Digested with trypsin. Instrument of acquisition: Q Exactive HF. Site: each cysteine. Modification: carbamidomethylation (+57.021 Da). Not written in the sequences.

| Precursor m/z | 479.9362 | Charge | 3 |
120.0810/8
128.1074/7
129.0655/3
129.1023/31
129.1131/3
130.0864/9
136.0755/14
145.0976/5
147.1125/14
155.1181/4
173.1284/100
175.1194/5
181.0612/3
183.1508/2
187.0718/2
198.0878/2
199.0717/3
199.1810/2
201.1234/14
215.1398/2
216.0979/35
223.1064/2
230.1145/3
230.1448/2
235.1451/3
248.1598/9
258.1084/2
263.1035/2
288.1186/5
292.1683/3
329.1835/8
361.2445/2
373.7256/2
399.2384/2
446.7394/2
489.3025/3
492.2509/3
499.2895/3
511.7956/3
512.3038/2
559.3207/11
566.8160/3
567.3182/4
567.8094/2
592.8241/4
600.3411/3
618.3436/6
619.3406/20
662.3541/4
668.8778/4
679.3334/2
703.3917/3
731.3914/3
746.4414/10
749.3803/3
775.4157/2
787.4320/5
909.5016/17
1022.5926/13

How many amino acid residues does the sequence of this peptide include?
12 residues long.

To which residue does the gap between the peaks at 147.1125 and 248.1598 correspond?
Delta = 101.0473; match: threonine (T) (residue mass 101.0477).

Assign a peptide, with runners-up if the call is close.
TVSQLYKEQLTK [99%]

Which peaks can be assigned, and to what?
129.10 [y1-H2O] | 130.09 [y1-NH3] | 136.08 [Y immonium] | 147.11 [y1] | 173.13 [a2] | 198.09 [internal-SQ-H2O] | 201.12 [b2] | 215.14 [internal-LT] | 216.10 [internal-SQ] | 230.11 [internal-EQ-CO] | 248.16 [y2] | 258.11 [internal-EQ] | 329.18 [internal-SQL] | 361.24 [y3] | 373.73 [y6++] | 446.74 [y7-NH3++] | 489.30 [y4] | 499.29 [internal-KEQL] | 511.80 [y8++] | 566.82 [y9-H2O++] | 567.32 [y9-NH3++] | 600.34 [y5-H2O] | 618.34 [y5] | 619.34 [y10++] | 668.88 [y11++] | 746.44 [y6] | 909.50 [y7] | 1022.59 [y8]

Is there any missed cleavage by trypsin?
Missed cleavage count: 1; located after K7.

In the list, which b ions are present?
b2.

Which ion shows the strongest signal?
For m/z 173.1284, the assignment is a2: the first 2 residues (TV), charge 1+, minus CO.